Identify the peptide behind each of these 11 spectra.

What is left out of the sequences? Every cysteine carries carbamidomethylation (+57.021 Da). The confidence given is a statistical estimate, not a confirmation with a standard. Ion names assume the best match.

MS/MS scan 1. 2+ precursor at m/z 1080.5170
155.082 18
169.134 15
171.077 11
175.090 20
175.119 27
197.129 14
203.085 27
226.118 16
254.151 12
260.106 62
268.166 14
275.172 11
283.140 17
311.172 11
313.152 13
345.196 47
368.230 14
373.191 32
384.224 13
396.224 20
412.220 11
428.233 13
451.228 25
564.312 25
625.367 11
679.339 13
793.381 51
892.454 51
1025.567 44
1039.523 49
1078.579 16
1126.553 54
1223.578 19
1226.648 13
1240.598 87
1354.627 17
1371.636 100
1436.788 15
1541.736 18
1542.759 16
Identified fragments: 175.119 is y1 +R, 451.228 is y3 +FE, 564.312 is y4 +I, 679.339 is y5 +D, 793.381 is y6 +N, 892.454 is y7 +V, 1039.523 is y8 +F, 1126.553 is y9 +S, 1240.598 is y10 +N, 1371.636 is y11 +M, 1541.736 is y13 +GI, 1223.578 is y10-17, 1354.627 is y11-17, 175.090 is internal AM-28, 203.085 is internal AM, 260.106 is internal AMG, 373.191 is internal AMGI
Plausible peptides:
#1 ISSKAMGIMNSFVNDIFER isolated at M+1 0.90
Monoisotopic mass: 2158.0551 Da
Cleavages seen: 11 of 18
Observed mass: 2159.019 Da (M+1 peak)
Order not fixed by the main ion series: I1-M6, G7-I8, F17-E18

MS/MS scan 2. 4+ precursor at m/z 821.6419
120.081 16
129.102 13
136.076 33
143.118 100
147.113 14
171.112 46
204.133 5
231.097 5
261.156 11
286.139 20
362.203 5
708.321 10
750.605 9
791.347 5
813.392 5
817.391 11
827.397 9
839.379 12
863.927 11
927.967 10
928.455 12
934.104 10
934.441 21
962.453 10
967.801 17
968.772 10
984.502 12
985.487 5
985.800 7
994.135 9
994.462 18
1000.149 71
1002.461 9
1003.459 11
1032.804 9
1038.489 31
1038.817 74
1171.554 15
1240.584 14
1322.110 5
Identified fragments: 147.113 is y1 +K, 204.133 is y2 +G, 261.156 is y3 +G, 362.203 is y4 +T, 839.379 is y8, 1002.461 is y9 +Y, 863.927 is y15^2+, 927.967 is y16^2+ +Q, 984.502 is y17^2+ +L, 1171.554 is y21^2+, 934.104 is y25^3+, 967.801 is y26^3+ +T, 1000.149 is y27^3+ +P, 1038.489 is y28^3+ +D, 171.112 is b2 +GI, 286.139 is b3 +D, 129.102 is y1-18, 143.118 is a2, 817.391 is precursor-17^4+, 136.076 is immonium Y, 934.441 is y25^3+ iso1, 1003.459 is y9 iso1, 1038.817 is y28^3+ iso1
Plausible peptides:
#1 GIDPTGTYHGDSDLQLERINVYYNEATGGK 0.90
Monoisotopic mass: 3282.5429 Da
Cleavages seen: 14 of 29
Source protein: Tubulin beta-4B chain (TUBB4B, P68371)
Observed mass: 3282.538 Da
Order not fixed by the main ion series: G1-I2, G6-H9, G10-D13, L16-V21, Y23-A26

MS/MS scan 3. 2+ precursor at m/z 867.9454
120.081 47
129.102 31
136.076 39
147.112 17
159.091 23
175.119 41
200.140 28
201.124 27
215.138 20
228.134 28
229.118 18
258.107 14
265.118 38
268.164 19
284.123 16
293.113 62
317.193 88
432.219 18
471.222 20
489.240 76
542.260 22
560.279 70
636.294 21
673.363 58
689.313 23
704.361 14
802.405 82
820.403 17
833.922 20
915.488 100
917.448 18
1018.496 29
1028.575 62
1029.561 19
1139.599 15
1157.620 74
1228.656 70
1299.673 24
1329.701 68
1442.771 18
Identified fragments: 175.119 is y1 +R, 317.193 is y3 +AA, 432.219 is y4 +N[+0.9840], 489.240 is y5 +G, 560.279 is y6 +A, 673.363 is y7 +L, 802.405 is y8 +E, 915.488 is y9 +L, 1028.575 is y10 +I, 1157.620 is y11 +E, 1228.656 is y12 +A, 1329.701 is y13 +T, 293.113 is b2 +EY, 820.403 is b7, 1139.599 is y11-18, 689.313 is b6-18, 265.118 is a2, 215.138 is internal LT, 258.107 is internal N[+0.9840]AA, 136.076 is immonium Y
Plausible peptides:
#1 EYLTAEILELAGN[+0.9840]AAR 0.99
Monoisotopic mass: 1733.8836 Da
Cleavages seen: 13 of 15
Observed mass: 1733.876 Da
Order not fixed by the main ion series: E1-Y2

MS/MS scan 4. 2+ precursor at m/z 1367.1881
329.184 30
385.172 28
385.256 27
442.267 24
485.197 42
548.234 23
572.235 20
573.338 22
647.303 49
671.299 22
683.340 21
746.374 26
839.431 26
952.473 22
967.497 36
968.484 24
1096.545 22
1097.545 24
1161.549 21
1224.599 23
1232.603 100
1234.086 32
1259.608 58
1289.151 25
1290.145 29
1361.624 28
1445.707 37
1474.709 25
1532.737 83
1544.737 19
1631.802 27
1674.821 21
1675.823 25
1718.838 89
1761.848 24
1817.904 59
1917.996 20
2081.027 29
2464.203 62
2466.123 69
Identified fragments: 385.256 is y3 +PLR, 573.338 is y5 +ST, 839.431 is y7 +HE, 967.497 is y8 +Q, 1096.545 is y9 +E, 1259.608 is y10 +Y, 1445.707 is y12 +SV, 1532.737 is y13 +S, 1631.802 is y14 +V, 1718.838 is y15 +S, 1817.904 is y16 +V, 2464.203 is y22, 1232.603 is y22^2+, 1289.151 is y23^2+ +L, 385.172 is internal PGTE, 548.234 is internal PGTEY, 647.303 is internal PGTEYV, 1097.545 is y9 iso1
Plausible peptides:
#1 [+43.0058]-LLPGTEYVVSVSSVYEQHESTPLR 0.99
Monoisotopic mass: 2732.3657 Da
Cleavages seen: 13 of 23
Source protein: Fibronectin (FN1, P02751)
Observed mass: 2732.362 Da
Order not fixed by the main ion series: P3-V8, S13-V14, H18-E19, S20-T21, P22-R24

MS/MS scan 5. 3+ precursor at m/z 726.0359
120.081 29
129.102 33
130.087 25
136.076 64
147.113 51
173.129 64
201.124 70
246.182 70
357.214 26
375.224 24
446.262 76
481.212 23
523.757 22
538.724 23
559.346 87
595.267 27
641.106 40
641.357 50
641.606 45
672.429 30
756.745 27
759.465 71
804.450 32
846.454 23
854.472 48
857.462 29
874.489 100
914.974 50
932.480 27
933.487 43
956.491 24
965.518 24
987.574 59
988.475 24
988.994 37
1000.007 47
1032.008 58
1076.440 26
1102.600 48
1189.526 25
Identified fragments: 147.113 is y1 +K, 246.182 is y2 +V, 375.224 is y3 +E, 446.262 is y4 +A, 559.346 is y5 +I, 672.429 is y6 +I, 759.465 is y7 +S, 874.489 is y8 +D, 987.574 is y9 +L, 1102.600 is y10 +D, 857.462 is y15^2+, 914.974 is y16^2+ +D, 1032.008 is y18^2+ +SM[+15.9949], 201.124 is b2 +LS, 481.212 is b8^2+, 1189.526 is b10 +LD, 595.267 is b10^2+, 129.102 is y1-18, 130.087 is y1-17, 357.214 is y3-18, 1000.007 is y18-64^2+, 173.129 is a2
Plausible peptides:
#1 LSM[+15.9949]DNNRNLDLDSIIAEVK 0.99
Monoisotopic mass: 2175.0841 Da
Cleavages seen: 15 of 18
Observed mass: 2175.086 Da
Order not fixed by the main ion series: N5-N8

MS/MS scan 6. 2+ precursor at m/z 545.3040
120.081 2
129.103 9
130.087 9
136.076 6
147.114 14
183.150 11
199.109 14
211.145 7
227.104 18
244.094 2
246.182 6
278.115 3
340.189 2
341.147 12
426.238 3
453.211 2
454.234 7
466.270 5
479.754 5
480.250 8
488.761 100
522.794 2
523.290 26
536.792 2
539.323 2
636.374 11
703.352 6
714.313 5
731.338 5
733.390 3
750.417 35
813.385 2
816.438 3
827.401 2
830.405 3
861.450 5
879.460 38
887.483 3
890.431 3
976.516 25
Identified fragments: 147.114 is y1 +K, 246.182 is y2 +V, 466.270 is y4 +GY, 523.290 is y5 +G, 636.374 is y6 +L, 750.417 is y7 +N, 879.460 is y8 +E, 976.516 is y9 +P, 488.761 is y9^2+, 211.145 is b2 +LP, 340.189 is b3 +E, 454.234 is b4 +N, 129.103 is y1-18, 130.087 is y1-17, 733.390 is y7-17, 861.450 is y8-18, 479.754 is y9-18^2+, 480.250 is y9-17^2+, 827.401 is b8-17, 183.150 is a2, 426.238 is a4, 536.792 is precursor-17^2+, 199.109 is internal PE-28, 227.104 is internal PE, 244.094 is internal EN, 278.115 is internal GGY, 341.147 is internal PEN, 136.076 is immonium Y
Plausible peptides:
#1 LPENLGGYVK 0.99
Monoisotopic mass: 1088.5866 Da
Cleavages seen: 8 of 9
Source protein: Tyrosine-protein phosphatase non-receptor type 9 (PTPN9, P43378)
Observed mass: 1088.593 Da
Order not fixed by the main ion series: G7-Y8

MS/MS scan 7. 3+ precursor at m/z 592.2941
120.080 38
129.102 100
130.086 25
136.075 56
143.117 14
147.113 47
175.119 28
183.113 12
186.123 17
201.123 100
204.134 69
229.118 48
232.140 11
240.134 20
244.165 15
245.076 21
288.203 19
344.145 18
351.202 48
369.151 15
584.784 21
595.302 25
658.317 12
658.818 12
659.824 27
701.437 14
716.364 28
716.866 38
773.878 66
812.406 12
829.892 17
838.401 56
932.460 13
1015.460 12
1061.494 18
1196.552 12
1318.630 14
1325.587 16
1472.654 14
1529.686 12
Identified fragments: 147.113 is y1 +K, 204.134 is y2 +G, 351.202 is y3 +F, 932.460 is y7, 1061.494 is y8 +E, 595.302 is y9^2+ +K, 1318.630 is y10 +E, 659.824 is y10^2+, 716.364 is y11^2+ +L, 773.878 is y12^2+ +D, 838.401 is y13^2+ +E, 229.118 is b2 +VE, 344.145 is b3 +D, 129.102 is y1-18, 130.086 is y1-17, 186.123 is y2-18, 829.892 is y13-17^2+, 201.123 is a2, 245.076 is internal ED, 120.080 is immonium F, 136.075 is immonium Y, 716.866 is y11^2+ iso1
Plausible peptides:
#1 VEDLEKERDFYFGK 0.99
Monoisotopic mass: 1773.8574 Da
Cleavages seen: 10 of 13
Source protein: Microtubule-associated protein RP/EB family member 1 (MAPRE1, Q15691)
Observed mass: 1773.860 Da
Order not fixed by the main ion series: R8-Y11

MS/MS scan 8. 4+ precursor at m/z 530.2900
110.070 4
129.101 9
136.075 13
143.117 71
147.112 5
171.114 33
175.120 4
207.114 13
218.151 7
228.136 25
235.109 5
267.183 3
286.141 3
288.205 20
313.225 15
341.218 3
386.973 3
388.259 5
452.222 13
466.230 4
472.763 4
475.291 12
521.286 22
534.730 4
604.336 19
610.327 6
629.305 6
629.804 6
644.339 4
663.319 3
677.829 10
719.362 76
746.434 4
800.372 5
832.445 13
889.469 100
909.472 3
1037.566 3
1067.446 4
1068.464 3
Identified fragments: 147.112 is y1 +K, 218.151 is y2 +A, 388.259 is y4 +GL, 475.291 is y5 +S, 604.336 is y6 +E, 719.362 is y7 +D, 832.445 is y8 +L, 889.469 is y9 +G, 313.225 is y3-18, 171.114 is internal GL, 228.136 is internal GLG, 286.141 is internal GLD, 341.218 is internal GLGL, 110.070 is immonium H
Plausible peptides:
#1 [+43.0058]-RIASHSHVKGLGLDESGLAK 0.90
Monoisotopic mass: 2117.1341 Da
Cleavages seen: 8 of 19
Source protein: RuvB-like 1 (RUVBL1, Q9Y265)
Observed mass: 2117.131 Da
Order not fixed by the main ion series: R1-L11, G17-L18

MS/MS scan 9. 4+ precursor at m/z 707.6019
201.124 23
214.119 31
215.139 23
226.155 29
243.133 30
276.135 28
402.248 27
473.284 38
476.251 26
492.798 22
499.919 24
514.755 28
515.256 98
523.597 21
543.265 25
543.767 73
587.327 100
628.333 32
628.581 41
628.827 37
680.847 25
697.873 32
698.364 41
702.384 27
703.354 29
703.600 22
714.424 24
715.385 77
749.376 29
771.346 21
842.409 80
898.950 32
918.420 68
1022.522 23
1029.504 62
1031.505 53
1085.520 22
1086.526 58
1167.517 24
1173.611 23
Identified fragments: 402.248 is y3 +VQR, 473.284 is y4 +A, 587.327 is y5 +N, 715.385 is y6 +Q, 680.847 is y12^2+, 749.376 is y13^2+ +H, 499.919 is y13^3+, 523.597 is y14^3+ +A, 842.409 is y15^2+ +N[+0.9840], 898.950 is y16^2+ +L, 628.333 is y22^4+, 771.346 is b7, 918.420 is b8 +F, 1031.505 is b9 +L, 698.364 is y6-17, 703.354 is precursor-17^4+, 226.155 is internal PK, 714.424 is internal PKVEFL, 628.581 is y22^4+ iso1, 628.827 is y22^4+ iso2, 703.600 is precursor-17^4+ iso1
Plausible peptides:
#1 SDDPKVEFLLN[+0.9840]AHSSKDEVQNAVQR 0.90
Monoisotopic mass: 2826.3784 Da
Cleavages seen: 12 of 24
Source protein: Collagen alpha-3(VI) chain (COL6A3, P12111)
Observed mass: 2826.378 Da
Order not fixed by the main ion series: S1-D3, P4-E7, S14-V19, V23-R25

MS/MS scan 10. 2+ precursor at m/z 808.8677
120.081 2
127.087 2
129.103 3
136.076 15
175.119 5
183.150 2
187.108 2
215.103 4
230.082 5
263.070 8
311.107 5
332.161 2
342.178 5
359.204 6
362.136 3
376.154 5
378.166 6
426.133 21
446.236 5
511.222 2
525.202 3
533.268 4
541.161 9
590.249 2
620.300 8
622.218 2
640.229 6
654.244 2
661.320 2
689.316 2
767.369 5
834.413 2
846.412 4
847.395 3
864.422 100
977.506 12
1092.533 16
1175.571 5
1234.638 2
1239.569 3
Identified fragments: 175.119 is y1 +R, 359.204 is y3 +PS, 446.236 is y4 +S, 533.268 is y5 +S, 620.300 is y6 +S, 767.369 is y7 +F, 864.422 is y8 +P, 977.506 is y9 +L, 1092.533 is y10 +D, 1239.569 is y11 +M[+15.9949], 215.103 is b2 +VD, 378.166 is b3 +Y, 525.202 is b4 +M[+15.9949], 640.229 is b5 +D, 342.178 is y3-17, 846.412 is y8-18, 847.395 is y8-17, 1175.571 is y11-64, 622.218 is b5-18, 689.316 is b6-64, 187.108 is a2, 263.070 is internal M[+15.9949]D, 311.107 is internal YM[+15.9949], 332.161 is internal PFS, 376.154 is internal M[+15.9949]DL, 426.133 is internal DYM[+15.9949], 541.161 is internal DYM[+15.9949]D, 120.081 is immonium F, 136.076 is immonium Y
Plausible peptides:
#1 VDYM[+15.9949]DLPFSSSPSR 0.99
Monoisotopic mass: 1615.7188 Da
Cleavages seen: 11 of 13
Source protein: Sorbin and SH3 domain-containing protein 1 (SORBS1, Q9BX66)
Observed mass: 1615.721 Da
Order not fixed by the main ion series: V1-D2, P12-S13

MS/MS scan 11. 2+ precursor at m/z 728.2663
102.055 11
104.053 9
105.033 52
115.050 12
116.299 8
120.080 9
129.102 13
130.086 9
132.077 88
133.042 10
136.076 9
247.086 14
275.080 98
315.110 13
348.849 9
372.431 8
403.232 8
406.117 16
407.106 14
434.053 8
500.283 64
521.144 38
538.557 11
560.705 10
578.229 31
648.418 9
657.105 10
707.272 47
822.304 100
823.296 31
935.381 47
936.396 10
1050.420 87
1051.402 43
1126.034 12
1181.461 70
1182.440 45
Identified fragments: 578.229 is y4, 707.272 is y5 +E, 822.304 is y6 +D, 935.381 is y7 +I, 275.080 is b2 +NC, 406.117 is b3 +M, 521.144 is b4 +D, 115.050 is y1-18, 247.086 is a2, 102.055 is immonium E, 104.053 is immonium M, 133.042 is immonium C(cam)
Plausible peptides:
#1 NCMDIDECERN 0.99
Monoisotopic mass: 1454.5224 Da
Cleavages seen: 6 of 10
Source protein: Fibrillin-2 (FBN2, P35556)
Observed mass: 1454.518 Da
Order not fixed by the main ion series: N1-C2, C8-N11

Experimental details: This one is from Homo sapiens. Precursor fragmentation: HCD.